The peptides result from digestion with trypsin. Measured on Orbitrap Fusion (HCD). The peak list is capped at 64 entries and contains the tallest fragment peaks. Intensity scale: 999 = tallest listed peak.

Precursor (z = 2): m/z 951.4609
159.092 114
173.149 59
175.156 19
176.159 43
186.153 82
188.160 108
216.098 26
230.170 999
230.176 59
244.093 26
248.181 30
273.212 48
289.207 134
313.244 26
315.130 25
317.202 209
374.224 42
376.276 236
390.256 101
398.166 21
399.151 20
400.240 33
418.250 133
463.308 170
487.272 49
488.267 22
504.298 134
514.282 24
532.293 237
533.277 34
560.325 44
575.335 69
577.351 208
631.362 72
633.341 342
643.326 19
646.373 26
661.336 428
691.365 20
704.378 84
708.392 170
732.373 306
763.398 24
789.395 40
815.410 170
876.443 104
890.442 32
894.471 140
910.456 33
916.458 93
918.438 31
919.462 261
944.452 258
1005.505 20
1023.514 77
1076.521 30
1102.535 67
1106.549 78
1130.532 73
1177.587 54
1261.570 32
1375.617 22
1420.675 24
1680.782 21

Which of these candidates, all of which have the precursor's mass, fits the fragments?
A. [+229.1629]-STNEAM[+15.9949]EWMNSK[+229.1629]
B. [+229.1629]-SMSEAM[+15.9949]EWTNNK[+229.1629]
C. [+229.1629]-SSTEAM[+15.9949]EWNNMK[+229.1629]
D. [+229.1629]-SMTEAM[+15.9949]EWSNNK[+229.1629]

A

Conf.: 0.99
Fragment matches: 159.092: immonium W | 216.098: internal-TN | 230.170: tag ion | 244.093: internal-NE | 289.207: a1 | 315.130: internal-NEA | 317.202: b1 | 376.276: y1 | 390.256: a2 | 400.240: b2-H2O | 418.250: b2 | 463.308: y2 | 504.298: a3 | 514.282: b3-H2O | 532.293: b3 | 560.325: y3-NH3 | 577.351: y3 | 633.341: a4 | 643.326: b4-H2O | 661.336: b4 | 691.365: y4-NH3 | 704.378: a5 | 708.392: y4 | 732.373: b5 | 815.410: b6-CH4SO | 894.471: y5 | 919.462: parent-CH4SO++ | 944.452: b7-CH4SO | 1005.505: y6-H2O | 1023.514: y6 | 1106.549: y7-CH4SO | 1130.532: b8-CH4SO | 1177.587: y8-CH4SO | 1261.570: b9-CH4SO | 1375.617: b10-CH4SO | 1420.675: y10-CH4SO